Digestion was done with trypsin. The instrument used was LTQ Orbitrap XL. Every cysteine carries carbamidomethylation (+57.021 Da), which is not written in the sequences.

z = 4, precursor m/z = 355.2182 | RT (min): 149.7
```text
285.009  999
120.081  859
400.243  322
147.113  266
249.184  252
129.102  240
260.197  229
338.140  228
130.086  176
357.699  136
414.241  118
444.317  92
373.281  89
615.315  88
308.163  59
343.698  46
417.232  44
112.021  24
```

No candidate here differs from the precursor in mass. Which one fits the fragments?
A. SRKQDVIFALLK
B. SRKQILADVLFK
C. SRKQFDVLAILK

Result: A, SRKQDVIFALLK. b and y ions matched to peaks: 8 for A, 1 for B and 4 for C.

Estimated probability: 0.99
Peak labels:
- 120.081: imm F
- 147.113: y1
- 129.102: y1-18
- 260.197: y2
- 130.086: y1-17
- 357.699: b6^2+
- 414.241: b7^2+
- 444.317: y4
- 373.281: y3
- 615.315: b5
- 308.163: b5^2+